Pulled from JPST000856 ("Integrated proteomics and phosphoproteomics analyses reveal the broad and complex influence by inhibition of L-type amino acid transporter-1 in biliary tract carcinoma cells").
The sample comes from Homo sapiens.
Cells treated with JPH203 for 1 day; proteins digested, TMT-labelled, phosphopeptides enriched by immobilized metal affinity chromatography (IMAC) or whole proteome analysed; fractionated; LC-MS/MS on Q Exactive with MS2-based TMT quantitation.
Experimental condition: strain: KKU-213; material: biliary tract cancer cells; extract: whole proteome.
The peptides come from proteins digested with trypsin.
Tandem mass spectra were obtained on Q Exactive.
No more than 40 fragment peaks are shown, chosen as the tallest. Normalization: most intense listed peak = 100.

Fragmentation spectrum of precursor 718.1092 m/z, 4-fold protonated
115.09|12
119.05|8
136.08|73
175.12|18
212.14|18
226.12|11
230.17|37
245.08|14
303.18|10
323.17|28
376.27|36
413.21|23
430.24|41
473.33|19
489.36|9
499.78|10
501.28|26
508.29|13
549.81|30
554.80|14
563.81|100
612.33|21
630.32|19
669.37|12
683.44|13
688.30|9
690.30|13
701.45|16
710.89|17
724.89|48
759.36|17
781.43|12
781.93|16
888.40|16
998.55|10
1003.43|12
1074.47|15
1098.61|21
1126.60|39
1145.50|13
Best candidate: (+229.16)-IRGPEESQPPQLYAADEEEAPGTR
Confidence: 99%
Modified residues: a TMT 6/10/11-plex tag on the N-terminus
Elemental formula: C120[13C]4H194N33[15N]O44
Intensity explained: 74%
Protein match: Exosome complex component MTR3 (EXOSC6, Q5RKV6)
Organism: Homo sapiens
Precursor neutral mass: 2868.408 Da
Interpreted peaks: y_1 175.12, y_4 430.24, y_5 501.28, y_6 630.32, y_7 759.36, y_8 888.40, y_9 1003.43, y_10 1074.47, y_11 1145.50, b_7 998.55, b_7 2+ 499.78, b_8 1126.60, b_8 2+ 563.81, b_9 2+ 612.33, b_11 2+ 724.89, b_12 2+ 781.43, y_4-NH3 413.21, b_8-H2O 2+ 554.80, a_8 1098.61, int(QP) 226.12, int(DE) 245.08, int(QPP) 323.17, immonium Y 136.08, whole tag 230.17, b_12 2+ isotope 781.93